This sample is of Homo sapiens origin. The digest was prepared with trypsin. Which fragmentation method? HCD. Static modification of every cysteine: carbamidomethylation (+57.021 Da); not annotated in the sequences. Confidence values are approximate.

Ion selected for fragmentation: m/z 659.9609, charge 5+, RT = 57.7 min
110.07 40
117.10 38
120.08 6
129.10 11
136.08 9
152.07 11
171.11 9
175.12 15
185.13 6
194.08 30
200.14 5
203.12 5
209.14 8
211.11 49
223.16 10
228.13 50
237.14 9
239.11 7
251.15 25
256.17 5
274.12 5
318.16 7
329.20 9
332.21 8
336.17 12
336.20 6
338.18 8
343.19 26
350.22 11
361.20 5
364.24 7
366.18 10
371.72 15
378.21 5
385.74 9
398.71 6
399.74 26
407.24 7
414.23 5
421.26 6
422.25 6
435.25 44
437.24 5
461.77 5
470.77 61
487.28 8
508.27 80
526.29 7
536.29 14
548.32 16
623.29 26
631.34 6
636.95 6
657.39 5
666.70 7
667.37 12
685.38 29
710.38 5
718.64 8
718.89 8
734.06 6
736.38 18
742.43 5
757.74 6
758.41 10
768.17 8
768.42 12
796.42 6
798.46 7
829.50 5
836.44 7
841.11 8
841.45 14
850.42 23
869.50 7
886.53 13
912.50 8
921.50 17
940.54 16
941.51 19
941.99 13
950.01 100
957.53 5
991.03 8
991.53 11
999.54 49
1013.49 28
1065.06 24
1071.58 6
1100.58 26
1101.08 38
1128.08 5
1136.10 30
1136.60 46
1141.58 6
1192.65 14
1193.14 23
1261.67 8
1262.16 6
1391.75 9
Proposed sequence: VQPTHVIHLAAMVGGLFRNIKYNLDFWR
Confidence: confident
Modifications: none | Elemental formula: C154H235N43O36S | Error: +2.4 ppm | Protein's organism: Homo sapiens | Neutral mass: 3294.768 Da
Fragment assignments: y_15++ (950.01), y_3 (508.27), b_2 (228.13), y_16++ (999.54), b_2-NH3 (211.11), y_19++ 13C (1136.60), imm H (110.07), y_18++ 13C (1101.08), y_19++ (1136.10), int. PTHVIH (685.38), y_7 (1013.49), y_4 (623.29), y_18++ (1100.58), int. IH (251.15), y_17++ (1065.06), y_20++ 13C (1193.14), y_6 (850.42), y_5 (736.38), y_14++ (921.50), int. PTHVI (548.32), y_1 (175.12), y_21+++ 13C (841.45), y_20++ (1192.65), int. PTH (336.17), y_16-NH3++ 13C (991.53), int. HVI (350.22), int. IH-CO (223.16), imm Y (136.08), int. HV (237.14), int. GL (171.11), y_21+++ (841.11), int. HV-CO (209.14), b_8 (912.50), y_16-NH3++ (991.03), int. THV (338.18), int. HVIH (487.28), b_14-H2O++ (718.89), y_16+++ (666.70), int. IHL (364.24), int. PTH-H2O (318.16), y_12++ (836.44), int. TH (239.11), y_19+++ (757.74), int. LA (185.13), y_18+++ (734.06), imm F (120.08), y_8 (1141.58), y_17+++ (710.38), int. LAA (256.17), y_2 (361.20), int. AAM (274.12), y_24+++ (957.53), a_2 (200.14)